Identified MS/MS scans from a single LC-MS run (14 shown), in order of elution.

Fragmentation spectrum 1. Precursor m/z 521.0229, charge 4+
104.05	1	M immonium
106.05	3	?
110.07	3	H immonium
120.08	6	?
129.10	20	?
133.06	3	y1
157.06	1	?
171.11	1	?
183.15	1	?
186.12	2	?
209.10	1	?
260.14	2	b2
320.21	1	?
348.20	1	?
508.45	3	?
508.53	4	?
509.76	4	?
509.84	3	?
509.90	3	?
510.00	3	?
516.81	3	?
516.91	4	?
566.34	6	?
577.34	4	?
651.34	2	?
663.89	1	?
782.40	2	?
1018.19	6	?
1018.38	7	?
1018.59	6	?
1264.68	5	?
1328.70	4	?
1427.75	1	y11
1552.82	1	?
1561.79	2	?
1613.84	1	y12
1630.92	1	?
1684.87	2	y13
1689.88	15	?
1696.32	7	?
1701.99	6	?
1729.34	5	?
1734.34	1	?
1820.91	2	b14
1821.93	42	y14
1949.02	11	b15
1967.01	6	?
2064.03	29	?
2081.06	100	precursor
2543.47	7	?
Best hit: MKHAWKNYKRYAWGKN
How sure: fairly high
Lower-ranked matches: none in contention
Formula: C97H141N29O21S
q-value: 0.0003
Protein match: alpha-1,2-Mannosidase (MAN1A1, A0AAA9RSE0)

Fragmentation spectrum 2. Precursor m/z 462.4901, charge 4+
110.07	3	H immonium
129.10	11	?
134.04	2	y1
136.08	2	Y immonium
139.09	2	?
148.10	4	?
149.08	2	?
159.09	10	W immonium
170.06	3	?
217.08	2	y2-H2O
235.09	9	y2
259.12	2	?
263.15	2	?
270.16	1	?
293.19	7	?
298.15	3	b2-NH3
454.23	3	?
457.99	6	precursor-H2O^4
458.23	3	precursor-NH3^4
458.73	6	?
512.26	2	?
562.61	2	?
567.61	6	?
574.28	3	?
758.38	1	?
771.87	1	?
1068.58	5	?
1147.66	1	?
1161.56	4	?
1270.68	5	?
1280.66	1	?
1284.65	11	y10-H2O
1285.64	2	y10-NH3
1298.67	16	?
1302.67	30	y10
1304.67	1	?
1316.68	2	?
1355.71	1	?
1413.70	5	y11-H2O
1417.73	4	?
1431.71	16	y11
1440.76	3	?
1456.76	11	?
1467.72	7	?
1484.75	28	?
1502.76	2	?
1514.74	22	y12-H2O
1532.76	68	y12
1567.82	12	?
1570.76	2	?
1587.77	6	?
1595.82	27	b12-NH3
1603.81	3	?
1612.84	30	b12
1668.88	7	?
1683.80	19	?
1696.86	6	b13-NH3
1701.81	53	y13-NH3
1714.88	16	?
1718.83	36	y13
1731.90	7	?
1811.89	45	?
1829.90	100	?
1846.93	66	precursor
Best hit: KWTEYRVWVRAHTD
How sure: fairly high
Lower-ranked matches: none in contention
Formula: C85H123N25O22
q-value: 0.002
Protein match: Receptor-type tyrosine-protein phosphatase F (PTPRF, A7MBJ4)

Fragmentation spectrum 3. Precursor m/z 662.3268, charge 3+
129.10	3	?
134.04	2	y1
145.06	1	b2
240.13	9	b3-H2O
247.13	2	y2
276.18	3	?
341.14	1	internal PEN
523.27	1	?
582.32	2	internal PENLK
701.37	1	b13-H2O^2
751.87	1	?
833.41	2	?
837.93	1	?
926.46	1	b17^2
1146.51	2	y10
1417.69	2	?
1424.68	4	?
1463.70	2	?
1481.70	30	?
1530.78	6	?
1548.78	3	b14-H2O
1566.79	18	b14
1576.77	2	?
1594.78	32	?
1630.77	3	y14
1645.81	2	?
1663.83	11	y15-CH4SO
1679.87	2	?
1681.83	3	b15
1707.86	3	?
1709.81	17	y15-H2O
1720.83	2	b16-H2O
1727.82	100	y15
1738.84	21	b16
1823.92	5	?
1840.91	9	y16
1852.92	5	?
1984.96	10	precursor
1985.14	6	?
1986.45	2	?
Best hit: GSLPENLKHLKDSM[+15.9949]DGLD
How sure: fairly high
Lower-ranked matches: none in contention
Formula: C83H137N23O31S
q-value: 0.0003

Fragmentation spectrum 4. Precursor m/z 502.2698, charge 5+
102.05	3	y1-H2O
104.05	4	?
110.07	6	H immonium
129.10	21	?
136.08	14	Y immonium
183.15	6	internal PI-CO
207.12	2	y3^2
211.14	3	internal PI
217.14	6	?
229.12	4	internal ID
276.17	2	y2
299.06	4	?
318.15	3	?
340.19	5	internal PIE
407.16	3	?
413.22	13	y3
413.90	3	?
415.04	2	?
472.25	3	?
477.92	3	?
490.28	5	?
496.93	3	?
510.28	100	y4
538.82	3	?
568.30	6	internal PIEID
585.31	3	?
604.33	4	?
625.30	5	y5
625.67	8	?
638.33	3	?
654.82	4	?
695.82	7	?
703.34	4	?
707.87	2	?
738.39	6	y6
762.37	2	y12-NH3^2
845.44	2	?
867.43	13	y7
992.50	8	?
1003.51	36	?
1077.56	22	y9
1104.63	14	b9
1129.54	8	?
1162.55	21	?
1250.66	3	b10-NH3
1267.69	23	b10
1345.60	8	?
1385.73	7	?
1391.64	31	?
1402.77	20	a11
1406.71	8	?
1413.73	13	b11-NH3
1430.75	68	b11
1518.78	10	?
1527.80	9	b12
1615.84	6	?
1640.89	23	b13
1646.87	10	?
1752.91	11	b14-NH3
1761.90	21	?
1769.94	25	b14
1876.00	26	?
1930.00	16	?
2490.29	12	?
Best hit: KELKALFHHYYPIEIDPHRT
How sure: high
Lower-ranked matches: none in contention
Formula: C118H175N31O30
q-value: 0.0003
Protein match: 5'-nucleotidase (NT5C3B, F1MLB9)

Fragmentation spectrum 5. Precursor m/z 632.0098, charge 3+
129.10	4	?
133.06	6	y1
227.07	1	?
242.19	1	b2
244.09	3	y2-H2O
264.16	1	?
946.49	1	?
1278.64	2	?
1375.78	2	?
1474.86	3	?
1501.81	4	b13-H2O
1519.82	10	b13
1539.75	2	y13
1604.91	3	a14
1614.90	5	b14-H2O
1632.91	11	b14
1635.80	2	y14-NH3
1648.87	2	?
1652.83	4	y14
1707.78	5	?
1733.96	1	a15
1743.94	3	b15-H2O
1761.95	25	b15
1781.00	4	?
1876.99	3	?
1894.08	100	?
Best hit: IKIETWHKPDLGTLEN
How sure: fairly high
Lower-ranked matches: none in contention
Formula: C86H136N22O26
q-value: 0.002

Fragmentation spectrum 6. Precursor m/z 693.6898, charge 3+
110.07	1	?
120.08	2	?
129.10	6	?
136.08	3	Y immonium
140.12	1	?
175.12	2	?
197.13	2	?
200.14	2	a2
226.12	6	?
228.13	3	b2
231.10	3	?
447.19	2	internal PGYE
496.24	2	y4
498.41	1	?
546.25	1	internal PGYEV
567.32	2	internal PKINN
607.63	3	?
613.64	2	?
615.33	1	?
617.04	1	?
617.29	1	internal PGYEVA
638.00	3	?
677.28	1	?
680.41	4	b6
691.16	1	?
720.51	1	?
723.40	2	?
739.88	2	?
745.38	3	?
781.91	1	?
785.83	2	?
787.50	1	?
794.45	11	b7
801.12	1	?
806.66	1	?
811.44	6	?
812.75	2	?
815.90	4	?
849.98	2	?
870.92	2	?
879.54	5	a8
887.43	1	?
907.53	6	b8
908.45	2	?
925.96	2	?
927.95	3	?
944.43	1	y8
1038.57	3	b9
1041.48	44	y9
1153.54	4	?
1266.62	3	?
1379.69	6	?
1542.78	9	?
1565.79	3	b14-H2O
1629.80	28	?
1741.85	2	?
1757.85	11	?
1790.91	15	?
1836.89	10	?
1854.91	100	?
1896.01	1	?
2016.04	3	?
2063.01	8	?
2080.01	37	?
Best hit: INPKINNLMPGYEVAKYD
How sure: fairly high
Lower-ranked matches: none in contention
Formula: C94H147N23O28S
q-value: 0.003
Protein match: Ceramide glucosyltransferase (UGCG, Q08DR4)

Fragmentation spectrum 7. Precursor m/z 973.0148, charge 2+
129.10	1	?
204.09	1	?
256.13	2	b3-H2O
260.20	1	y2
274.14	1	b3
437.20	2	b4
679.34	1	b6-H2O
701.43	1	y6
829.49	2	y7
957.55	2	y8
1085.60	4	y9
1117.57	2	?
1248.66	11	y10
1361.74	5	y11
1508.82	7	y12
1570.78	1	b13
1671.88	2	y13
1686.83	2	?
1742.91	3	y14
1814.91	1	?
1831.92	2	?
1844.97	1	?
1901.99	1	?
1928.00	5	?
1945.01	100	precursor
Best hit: TTAYFLYQQQGRLDKL
How sure: high
Lower-ranked matches: none in contention
Formula: C89H137N23O26
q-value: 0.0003

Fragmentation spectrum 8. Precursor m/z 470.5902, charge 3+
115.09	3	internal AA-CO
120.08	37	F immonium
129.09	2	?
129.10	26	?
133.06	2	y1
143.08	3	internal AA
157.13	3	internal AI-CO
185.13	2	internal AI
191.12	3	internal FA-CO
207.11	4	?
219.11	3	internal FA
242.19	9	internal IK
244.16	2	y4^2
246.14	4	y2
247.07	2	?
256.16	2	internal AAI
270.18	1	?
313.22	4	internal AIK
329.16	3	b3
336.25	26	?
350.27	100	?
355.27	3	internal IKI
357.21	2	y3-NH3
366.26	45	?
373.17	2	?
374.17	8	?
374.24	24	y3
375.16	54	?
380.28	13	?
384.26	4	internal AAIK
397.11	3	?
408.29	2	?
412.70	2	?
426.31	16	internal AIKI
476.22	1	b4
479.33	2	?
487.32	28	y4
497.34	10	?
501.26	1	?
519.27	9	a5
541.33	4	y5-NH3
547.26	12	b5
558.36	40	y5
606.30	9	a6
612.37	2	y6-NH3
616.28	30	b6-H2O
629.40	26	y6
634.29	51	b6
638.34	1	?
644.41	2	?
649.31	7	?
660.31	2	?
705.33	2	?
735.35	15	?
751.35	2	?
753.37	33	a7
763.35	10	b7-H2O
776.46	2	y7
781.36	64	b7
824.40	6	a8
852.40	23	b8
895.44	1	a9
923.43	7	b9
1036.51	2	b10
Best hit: DGRFASFAAIKIN
How sure: high
Lower-ranked matches: none in contention
Formula: C64H100N18O18
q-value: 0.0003
Protein match: FAT atypical cadherin 1 (FAT1, A0A3Q1M5W5)

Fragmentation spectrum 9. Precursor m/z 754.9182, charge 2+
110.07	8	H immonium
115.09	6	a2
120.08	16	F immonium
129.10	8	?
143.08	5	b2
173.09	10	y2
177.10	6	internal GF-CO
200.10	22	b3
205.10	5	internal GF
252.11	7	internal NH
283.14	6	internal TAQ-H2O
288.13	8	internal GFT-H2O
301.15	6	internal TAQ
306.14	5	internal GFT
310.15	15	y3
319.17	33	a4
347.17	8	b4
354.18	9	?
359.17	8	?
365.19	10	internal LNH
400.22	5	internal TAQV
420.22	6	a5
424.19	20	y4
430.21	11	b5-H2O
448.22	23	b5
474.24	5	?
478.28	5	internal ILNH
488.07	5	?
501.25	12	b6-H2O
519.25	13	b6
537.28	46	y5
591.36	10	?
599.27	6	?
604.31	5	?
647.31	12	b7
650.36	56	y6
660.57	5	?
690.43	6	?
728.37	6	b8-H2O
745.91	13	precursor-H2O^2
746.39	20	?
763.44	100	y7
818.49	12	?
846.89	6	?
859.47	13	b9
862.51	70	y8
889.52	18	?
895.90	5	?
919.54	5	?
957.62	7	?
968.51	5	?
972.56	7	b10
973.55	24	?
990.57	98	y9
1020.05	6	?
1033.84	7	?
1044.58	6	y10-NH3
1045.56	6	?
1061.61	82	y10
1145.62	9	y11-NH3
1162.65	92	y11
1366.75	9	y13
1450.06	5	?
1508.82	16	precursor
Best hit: AAGFTAQVIILNHPG
How sure: high
Lower-ranked matches: none in contention
Formula: C69H109N19O19
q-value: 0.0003

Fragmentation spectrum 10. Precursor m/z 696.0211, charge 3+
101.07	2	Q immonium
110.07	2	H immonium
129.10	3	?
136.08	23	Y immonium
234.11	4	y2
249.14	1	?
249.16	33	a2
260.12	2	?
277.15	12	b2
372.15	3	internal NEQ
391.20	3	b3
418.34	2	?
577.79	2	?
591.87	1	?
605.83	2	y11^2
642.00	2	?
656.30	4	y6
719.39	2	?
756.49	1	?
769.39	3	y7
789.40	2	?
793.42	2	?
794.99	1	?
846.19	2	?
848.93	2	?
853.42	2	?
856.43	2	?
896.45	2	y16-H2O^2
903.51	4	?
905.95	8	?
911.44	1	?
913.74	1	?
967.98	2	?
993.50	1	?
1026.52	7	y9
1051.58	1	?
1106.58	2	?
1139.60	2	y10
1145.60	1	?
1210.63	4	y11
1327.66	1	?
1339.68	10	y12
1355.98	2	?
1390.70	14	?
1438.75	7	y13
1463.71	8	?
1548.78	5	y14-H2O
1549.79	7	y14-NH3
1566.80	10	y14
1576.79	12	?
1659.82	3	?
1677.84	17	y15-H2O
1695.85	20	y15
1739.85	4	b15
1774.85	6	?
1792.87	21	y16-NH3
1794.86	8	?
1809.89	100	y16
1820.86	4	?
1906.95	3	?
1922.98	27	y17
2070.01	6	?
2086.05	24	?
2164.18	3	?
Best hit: YLNEQVEAIKELGDHITN
How sure: high
Lower-ranked matches: none in contention
Formula: C91H144N24O32
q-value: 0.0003

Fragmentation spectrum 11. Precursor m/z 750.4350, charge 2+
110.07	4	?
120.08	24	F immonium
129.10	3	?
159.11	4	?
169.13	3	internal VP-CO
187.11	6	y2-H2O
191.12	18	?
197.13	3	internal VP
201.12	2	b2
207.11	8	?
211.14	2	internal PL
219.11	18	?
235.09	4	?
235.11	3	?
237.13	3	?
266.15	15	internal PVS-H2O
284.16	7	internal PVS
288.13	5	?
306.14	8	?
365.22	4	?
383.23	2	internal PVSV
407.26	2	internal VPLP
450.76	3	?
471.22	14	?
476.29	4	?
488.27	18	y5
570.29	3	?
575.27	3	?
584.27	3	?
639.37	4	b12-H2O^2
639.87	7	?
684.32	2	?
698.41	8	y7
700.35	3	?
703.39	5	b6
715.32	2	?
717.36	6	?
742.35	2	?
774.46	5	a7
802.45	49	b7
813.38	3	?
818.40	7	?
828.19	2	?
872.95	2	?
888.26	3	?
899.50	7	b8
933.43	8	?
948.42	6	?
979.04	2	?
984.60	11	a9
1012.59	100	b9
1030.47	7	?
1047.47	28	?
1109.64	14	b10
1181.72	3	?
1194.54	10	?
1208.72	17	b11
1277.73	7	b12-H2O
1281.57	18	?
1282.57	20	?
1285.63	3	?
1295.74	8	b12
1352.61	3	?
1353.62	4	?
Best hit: ISRAQFVPLPVSVS
How sure: high
Lower-ranked matches: none in contention
Formula: C69H114N18O19
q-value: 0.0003
Protein match: Alpha-2-HS-glycoprotein (AHSG, P12763)
Probably co-isolated: FASFNDTFVHVTD, charge 2, m/z 750.35; its peaks: 219.11 (b2) | 235.09 (y2) | 306.14 (b3) | 471.22 (y4) | 570.29 (y5) | 717.36 (y6) | 818.40 (y7) | 933.43 (y8) | 1047.47 (y9) | 1194.54 (y10) | 1281.57 (y11) | 1352.61 (y12)

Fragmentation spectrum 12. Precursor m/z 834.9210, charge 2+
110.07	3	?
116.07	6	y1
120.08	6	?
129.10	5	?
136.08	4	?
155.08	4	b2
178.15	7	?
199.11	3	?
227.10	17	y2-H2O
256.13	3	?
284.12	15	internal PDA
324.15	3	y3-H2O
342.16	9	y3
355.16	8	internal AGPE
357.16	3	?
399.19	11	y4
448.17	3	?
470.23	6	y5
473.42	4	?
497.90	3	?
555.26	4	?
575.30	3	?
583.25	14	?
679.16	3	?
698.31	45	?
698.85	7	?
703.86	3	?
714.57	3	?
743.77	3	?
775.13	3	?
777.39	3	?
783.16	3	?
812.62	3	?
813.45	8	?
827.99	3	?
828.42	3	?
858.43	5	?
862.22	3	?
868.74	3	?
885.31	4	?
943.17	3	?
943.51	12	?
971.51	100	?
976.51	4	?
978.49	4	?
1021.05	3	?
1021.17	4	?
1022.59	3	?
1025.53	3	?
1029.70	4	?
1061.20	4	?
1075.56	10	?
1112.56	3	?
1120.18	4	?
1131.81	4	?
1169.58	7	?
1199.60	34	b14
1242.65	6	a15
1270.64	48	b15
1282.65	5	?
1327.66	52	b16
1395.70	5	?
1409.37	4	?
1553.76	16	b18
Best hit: PGVGGPPDAPGSPLAGPEP
How sure: fairly high
Lower-ranked matches: none in contention
Formula: C74H113N19O25
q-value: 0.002
Protein match: Growth arrest specific 2 like 1 (GAS2L1, F1MVK6)

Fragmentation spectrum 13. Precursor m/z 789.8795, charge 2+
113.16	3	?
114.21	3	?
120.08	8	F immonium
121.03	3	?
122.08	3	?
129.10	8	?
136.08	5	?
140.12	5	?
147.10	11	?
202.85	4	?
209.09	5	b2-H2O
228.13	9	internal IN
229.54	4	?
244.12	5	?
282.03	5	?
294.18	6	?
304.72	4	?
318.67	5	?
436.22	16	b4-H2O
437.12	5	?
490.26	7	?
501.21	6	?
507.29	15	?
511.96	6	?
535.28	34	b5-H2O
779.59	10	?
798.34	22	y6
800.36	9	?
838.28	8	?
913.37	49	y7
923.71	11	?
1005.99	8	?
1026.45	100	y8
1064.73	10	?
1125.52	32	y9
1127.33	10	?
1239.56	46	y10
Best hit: EPINVIDTFEMRD
How sure: fairly high
Lower-ranked matches: none in contention
Formula: C68H107N17O24S
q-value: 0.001
Protein match: Apolipoprotein B (APOB, E1BNR0)

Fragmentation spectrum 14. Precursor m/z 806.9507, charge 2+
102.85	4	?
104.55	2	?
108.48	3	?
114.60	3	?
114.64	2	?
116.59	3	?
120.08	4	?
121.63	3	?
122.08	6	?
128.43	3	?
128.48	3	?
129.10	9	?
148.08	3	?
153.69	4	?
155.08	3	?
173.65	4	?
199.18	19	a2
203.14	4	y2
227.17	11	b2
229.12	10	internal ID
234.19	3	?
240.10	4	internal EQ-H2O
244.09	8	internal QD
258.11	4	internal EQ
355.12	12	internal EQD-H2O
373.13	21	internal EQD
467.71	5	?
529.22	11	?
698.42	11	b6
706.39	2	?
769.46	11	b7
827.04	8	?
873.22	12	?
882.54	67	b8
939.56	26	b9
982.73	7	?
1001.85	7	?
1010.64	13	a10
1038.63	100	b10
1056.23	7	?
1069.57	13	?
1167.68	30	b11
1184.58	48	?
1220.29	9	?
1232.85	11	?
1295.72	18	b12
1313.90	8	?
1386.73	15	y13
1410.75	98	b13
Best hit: LIDSLRALGVEQDLA
How sure: high
Lower-ranked matches: none in contention
Formula: C70H121N19O24
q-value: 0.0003
Protein match: Interferon-induced GTP-binding protein Mx2 (MX2, Q9BDI7)

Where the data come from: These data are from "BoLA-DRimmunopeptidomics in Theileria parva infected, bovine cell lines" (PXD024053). Sample from Bos taurus. No protease was added before measurement.